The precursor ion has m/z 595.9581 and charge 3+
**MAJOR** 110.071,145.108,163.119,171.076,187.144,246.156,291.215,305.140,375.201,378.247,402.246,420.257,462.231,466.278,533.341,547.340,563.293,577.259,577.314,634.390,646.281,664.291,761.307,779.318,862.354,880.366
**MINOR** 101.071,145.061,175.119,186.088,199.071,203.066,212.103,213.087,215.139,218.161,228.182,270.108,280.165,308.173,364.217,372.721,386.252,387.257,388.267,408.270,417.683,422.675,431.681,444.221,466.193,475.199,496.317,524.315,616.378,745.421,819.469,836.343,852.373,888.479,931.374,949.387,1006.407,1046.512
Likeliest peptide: [+144.1021]-TESDSDTSGQTLEK[+144.1021]
Confidence in the match: secure
Modified residues: an iTRAQ 4-plex tag on the N-terminus and an iTRAQ 4-plex tag on K14 | Chemical formula: C66[13C]6H120N18[15N]2O32 | Theoretical neutral mass: 1784.8520 Da | Matched intensity: 69% | Cleavages seen: 12 of 13 | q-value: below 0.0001 | Protein: Sperm mitochondrial-associated cysteine-rich protein (Smcp, P15265) | Residues: 108-121 | Protein's organism: Mus musculus | Observed mass: 1784.852 Da | Stretches of unproven order: G9-Q10
Marked peaks:
101.071 immonium Q
145.061 SG internal
145.108 intact tag
186.088 GQ internal
187.144 TL-CO internal
203.066 SD internal
215.139 TL internal
218.161 a1
246.156 b1
291.215 y1
372.721 y5-H2O^2
375.201 b2
402.246 y2-H2O
420.257 y2
444.221 b3-H2O
462.231 b3
533.341 y3
577.259 b4
616.378 y4-H2O
634.390 y4
646.281 b5-H2O
664.291 b5
745.421 y5-NH3
761.307 b6-H2O
779.318 b6
819.469 y6
852.373 a7
862.354 b7-H2O
880.366 b7
949.387 b8-H2O
1006.407 b9-H2O

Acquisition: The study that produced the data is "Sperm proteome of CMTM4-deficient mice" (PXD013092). The sample was sourced from Mus musculus. Conditions of this sample: material: sperm; itraq mix: Cmtm4 knockout and wild type. Proteolysis: trypsin. The mass spectrometer used for acquisition was Q Exactive.